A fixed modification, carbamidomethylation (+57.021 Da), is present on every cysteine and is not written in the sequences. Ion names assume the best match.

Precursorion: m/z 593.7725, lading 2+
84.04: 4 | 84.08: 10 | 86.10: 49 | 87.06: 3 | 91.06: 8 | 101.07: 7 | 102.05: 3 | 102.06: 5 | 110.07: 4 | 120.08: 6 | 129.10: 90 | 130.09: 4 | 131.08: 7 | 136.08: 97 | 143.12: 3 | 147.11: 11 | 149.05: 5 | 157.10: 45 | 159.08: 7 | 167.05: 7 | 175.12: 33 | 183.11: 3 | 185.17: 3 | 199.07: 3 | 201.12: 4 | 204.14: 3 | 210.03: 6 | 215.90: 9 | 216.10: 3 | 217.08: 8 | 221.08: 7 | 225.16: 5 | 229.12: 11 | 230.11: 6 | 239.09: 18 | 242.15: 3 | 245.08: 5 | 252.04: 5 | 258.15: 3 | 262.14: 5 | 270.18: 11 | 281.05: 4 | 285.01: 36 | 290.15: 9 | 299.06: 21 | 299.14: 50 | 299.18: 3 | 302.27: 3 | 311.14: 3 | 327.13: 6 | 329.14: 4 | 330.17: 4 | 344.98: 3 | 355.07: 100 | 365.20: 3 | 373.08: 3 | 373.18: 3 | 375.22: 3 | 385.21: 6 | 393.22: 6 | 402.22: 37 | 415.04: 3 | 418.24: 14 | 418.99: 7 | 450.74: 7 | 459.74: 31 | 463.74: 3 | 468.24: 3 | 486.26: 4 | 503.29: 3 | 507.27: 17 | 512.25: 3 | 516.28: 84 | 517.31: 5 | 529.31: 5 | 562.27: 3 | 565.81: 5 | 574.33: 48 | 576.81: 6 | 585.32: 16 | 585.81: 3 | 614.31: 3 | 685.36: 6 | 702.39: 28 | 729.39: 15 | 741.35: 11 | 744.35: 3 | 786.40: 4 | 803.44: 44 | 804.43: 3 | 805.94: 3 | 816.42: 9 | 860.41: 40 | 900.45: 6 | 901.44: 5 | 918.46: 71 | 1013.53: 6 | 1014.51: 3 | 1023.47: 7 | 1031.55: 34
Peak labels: y1 (147.11), y2 (262.14), y3 (375.22), y4 (503.29), y8 (860.41), y9 (1023.47), b2 (327.13), y1-H2O (129.10), y1-NH3 (130.09), y4-NH3 (486.26), y5-H2O (614.31), a2 (299.14), E-H2O immonium (84.04), K-NH3 immonium (84.08), L/I immonium (86.10), N immonium (87.06), Q immonium (101.07), E immonium (102.06), Y immonium (136.08)
Top candidate: YYGGNEQIDK - high, 99%
Elemental formula: C52H75N13O19
Precursor error: +0.2 ppm
Explained intensity: 29%
Bond coverage: 6 of 9
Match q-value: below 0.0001
From protein: Serine hydroxymethyltransferase (SHMT2, D8LUA3)
Protein positions: 85-94
Taxon: Ectocarpus siliculosus
Measured neutral mass: 1185.530 Da
Residues the ladder does not order: G3-E6
Another precursor seems to contribute: GVLDTQGVKDR, 2+, precursor 594.32. Ions: b2 (157.10), y1 (175.12), b3 (270.18), y2 (290.15), b4 (385.21), y3 (418.24), y4 (517.31), y5 (574.33), y6 (702.39), y7 (803.44), y8 (918.46), b10 (1013.53), y9 (1031.55)

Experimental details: The sample was prepared from Ectocarpus siliculosus. The sample: strain: Ec32; material: histones from isolated nuclei; extract: acid-extracted histones, SDS-PAGE gel band, protease digest. Cleavage enzyme: trypsin. How were the spectra acquired? On Q Exactive HF-X, using HCD.